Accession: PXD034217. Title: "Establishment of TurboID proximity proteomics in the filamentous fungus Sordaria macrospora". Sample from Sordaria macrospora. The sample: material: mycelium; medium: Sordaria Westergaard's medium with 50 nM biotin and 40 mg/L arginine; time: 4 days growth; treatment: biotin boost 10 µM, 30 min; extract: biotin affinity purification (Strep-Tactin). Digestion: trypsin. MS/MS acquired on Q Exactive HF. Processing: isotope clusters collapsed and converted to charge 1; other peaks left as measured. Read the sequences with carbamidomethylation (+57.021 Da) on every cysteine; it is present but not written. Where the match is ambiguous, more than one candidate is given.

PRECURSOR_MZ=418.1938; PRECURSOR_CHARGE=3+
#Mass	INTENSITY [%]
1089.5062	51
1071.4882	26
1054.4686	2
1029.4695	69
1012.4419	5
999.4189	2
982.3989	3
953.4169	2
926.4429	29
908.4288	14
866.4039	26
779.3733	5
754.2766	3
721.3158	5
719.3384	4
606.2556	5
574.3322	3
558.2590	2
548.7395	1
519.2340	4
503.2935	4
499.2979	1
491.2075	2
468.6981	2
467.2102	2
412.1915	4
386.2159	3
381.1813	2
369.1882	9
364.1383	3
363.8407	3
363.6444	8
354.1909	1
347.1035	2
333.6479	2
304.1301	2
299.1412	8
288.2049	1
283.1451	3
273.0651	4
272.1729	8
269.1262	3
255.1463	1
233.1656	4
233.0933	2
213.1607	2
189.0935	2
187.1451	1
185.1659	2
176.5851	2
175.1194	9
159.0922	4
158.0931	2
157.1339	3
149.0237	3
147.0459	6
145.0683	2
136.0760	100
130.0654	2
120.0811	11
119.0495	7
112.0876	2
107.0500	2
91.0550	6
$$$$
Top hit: YYFIEINPR with a calcium ion in place of two protons (+37.947 Da); the site is not settled (good, 90%)
Source protein: Pyruvate carboxylase (SMACR_05967, A0A8S8ZUM7) | Species: Sordaria macrospora | Precursor neutral mass: 1251.560 Da
Interpreted peaks: immonium Y 136.0760 | y8 1089.5062 | y7 926.4429 | y8-H2O 1071.4882 | y7-H2O 908.4288 | immonium F 120.0811 | y1 175.1194 | y3-NH3 369.1882 | y2 272.1729 | a2 299.1412 | y6 779.3733 | precursor-H2O³⁺ 412.1915 | y8³⁺ 363.8407 | b5 754.2766 | y3 386.2159 | y6-H2O²⁺ 381.1813 | immonium R-NH3 112.0876 | y1-NH3 158.0931 | y5²⁺ 333.6479 | y2-NH3 255.1463 | y4 499.2979